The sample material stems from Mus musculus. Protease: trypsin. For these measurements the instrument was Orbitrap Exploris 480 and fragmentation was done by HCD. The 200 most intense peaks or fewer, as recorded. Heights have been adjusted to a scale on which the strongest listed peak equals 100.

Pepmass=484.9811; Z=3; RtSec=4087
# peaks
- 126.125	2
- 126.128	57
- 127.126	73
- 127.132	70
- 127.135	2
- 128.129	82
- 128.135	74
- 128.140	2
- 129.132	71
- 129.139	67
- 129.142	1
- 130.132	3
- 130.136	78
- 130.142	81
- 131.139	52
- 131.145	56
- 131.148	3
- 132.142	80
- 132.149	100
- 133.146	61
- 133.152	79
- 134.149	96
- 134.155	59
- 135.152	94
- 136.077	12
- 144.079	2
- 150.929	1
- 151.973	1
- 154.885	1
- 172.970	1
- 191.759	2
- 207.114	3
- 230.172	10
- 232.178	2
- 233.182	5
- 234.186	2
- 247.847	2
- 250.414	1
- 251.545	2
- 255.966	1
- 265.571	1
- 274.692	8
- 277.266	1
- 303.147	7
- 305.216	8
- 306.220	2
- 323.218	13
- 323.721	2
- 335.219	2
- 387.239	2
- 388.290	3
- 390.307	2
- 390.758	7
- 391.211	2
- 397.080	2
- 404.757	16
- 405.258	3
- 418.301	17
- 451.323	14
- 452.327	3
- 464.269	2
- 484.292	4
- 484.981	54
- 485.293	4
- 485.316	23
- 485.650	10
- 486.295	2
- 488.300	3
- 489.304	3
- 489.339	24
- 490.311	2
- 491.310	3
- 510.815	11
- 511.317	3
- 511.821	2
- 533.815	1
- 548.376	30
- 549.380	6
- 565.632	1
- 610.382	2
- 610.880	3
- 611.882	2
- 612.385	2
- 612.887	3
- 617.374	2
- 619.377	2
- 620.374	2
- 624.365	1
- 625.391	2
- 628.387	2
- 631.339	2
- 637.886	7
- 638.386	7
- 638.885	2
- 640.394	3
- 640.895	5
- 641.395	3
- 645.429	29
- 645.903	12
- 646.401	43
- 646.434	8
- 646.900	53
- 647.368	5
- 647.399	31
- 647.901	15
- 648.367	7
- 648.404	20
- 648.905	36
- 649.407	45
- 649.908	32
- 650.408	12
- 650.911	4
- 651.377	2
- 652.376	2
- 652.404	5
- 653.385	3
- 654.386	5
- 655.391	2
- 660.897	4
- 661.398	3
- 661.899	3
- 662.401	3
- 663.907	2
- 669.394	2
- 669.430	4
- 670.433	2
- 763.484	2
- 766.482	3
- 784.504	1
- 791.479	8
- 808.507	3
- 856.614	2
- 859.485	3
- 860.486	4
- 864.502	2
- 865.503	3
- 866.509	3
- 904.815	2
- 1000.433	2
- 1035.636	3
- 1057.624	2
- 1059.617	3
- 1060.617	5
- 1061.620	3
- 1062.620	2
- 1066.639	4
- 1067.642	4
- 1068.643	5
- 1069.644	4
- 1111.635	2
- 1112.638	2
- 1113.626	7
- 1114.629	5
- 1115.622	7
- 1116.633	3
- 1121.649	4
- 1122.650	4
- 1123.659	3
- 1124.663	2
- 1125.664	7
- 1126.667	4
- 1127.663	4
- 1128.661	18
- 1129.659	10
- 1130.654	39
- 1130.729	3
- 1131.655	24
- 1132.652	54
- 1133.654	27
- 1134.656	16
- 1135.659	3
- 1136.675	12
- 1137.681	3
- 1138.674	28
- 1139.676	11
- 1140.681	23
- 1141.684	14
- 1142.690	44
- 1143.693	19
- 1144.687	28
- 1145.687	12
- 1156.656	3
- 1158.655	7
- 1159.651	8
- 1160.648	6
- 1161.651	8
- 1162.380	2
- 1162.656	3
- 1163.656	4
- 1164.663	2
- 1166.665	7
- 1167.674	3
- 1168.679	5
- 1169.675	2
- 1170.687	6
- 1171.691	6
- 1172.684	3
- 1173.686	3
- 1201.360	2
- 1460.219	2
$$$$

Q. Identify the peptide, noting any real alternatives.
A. [+304.2071]-LAYRPPK[+304.2071]
P(correct): 0.98

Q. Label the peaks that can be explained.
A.
451.323: y1
548.376: y2
274.692: y2++
645.429: y3
323.218: y3++
1035.636: y6
418.301: b1
489.339: b2
652.404: b3
808.507: b4
404.757: b4++
784.504: y4-NH3
791.479: b4-NH3
390.307: a1
484.981: precursor+++
391.211: int(AYR)
136.077: immonium Y
305.216: cleaved tag
126.125: reporter
126.128: reporter
127.126: reporter
127.132: reporter
127.135: reporter
128.129: reporter
128.135: reporter
128.140: reporter
129.132: reporter
129.139: reporter
129.142: reporter
130.132: reporter
130.136: reporter
130.142: reporter
131.139: reporter
131.145: reporter
131.148: reporter
132.142: reporter
132.149: reporter
133.146: reporter
133.152: reporter
134.149: reporter
134.155: reporter
135.152: reporter
306.220: cleaved tag 13C
323.721: y3++ 13C
405.258: b4++ 13C
452.327: y1 13C
485.316: precursor+++ 13C
485.650: precursor+++ 13C2
549.380: y2 13C
646.434: y3 13C

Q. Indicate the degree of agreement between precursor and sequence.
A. Referenced to the computed m/z of 484.9776, the error is +7.2 ppm.